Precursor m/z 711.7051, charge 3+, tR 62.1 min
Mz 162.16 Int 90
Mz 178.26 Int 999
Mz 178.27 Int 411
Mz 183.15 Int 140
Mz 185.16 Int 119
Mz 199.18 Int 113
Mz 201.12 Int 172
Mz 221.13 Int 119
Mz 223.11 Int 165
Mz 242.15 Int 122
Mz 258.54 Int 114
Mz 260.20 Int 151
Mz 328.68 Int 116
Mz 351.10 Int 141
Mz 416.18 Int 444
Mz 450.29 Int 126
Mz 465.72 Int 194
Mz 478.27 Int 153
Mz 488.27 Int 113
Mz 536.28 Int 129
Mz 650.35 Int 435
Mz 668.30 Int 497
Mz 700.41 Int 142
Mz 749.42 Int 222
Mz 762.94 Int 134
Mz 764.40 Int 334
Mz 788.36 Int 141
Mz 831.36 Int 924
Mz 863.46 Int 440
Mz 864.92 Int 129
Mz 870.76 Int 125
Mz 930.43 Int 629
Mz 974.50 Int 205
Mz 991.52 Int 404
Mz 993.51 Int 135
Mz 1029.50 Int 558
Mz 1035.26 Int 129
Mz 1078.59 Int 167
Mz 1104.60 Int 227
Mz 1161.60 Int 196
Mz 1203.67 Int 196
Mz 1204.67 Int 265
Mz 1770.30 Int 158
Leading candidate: SHSEVQYVVLQNVATMSIK
Estimated confidence: 0.99
PTMs: none
Precursor error: -0.1 ppm
Cleavages seen: 10 of 18
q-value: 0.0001
Peaks accounted for:
201.12	internal-SI
242.15	internal-LQ
260.20	y2
416.18	b7++
465.72	b8++
478.27	y4
650.35	y6
668.30	b6
749.42	y7
831.36	b7
863.46	y8
930.43	b8
974.50	y9-NH3
991.52	y9
1029.50	b9
1104.60	y10
1203.67	y11
1204.67	y11 iso1

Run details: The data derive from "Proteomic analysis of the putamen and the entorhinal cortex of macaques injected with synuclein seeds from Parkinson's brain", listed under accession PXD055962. Sample conditions: organism: Papio (baboon). Cleaved with trypsin. Instrument and fragmentation method: Orbitrap Fusion Lumos, HCD.